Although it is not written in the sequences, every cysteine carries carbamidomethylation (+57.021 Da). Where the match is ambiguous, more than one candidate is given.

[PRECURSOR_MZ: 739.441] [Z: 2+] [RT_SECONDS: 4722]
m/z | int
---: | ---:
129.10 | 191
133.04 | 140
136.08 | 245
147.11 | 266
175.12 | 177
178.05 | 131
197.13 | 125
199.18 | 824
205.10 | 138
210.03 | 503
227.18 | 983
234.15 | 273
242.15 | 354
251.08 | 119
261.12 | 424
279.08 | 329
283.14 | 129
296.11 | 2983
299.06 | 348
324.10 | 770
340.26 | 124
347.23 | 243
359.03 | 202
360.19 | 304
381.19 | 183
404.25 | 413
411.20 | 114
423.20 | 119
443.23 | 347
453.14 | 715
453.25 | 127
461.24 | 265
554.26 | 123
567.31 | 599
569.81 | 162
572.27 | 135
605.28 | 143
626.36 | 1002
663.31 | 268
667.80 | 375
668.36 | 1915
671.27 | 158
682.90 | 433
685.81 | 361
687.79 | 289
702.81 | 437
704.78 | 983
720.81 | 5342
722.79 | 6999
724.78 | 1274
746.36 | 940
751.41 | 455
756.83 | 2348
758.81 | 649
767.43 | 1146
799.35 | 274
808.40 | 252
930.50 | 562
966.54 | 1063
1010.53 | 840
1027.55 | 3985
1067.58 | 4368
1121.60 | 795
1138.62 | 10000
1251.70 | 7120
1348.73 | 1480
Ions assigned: y1 +K = 147.11; y3 +SI = 347.23; y8 = 966.54; y9 +T = 1067.58; y10 +A = 1138.62; y10++ = 569.81; y11 +I = 1251.70; y11++ = 626.36; y12++ +L = 682.90; b2 +IL = 227.18; b3 +I = 340.26; y1-H2O = 129.10; y10-NH3 = 1121.60; a2 = 199.18
Plausible peptides: {"ILIATTNRTFSIK": 0.99}
Modified residues: none | Molecular formula: C67H116N18O19 | Cleavages seen: 7 of 12 | Protein match: 3-beta hydroxysteroid dehydrogenase/isomerase domain-containing protein (CHLRE_12g518650v5, A8J664) | Protein positions: 337-349
Probable co-eluting peptide: CYEPYVTYGLSK (2+), giving y2 = 234.15; b2 = 324.10; y4 = 404.25; b3 = 453.14; y5 = 567.31; y6 = 668.36; y7 = 767.43; y8 = 930.50; y9 = 1027.55

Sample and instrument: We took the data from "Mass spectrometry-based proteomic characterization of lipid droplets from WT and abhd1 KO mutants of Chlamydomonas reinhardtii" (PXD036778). The sample was prepared from Chlamydomonas reinhardtii. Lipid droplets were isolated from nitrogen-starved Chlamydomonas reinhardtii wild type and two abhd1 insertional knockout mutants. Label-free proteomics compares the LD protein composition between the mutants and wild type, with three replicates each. Sample details: material: isolated lipid droplets; treatment: nitrogen starvation; genotype: abhd1-1 knockout. The protein sample was treated with trypsin for digestion. The measurements were made on Q Exactive HF.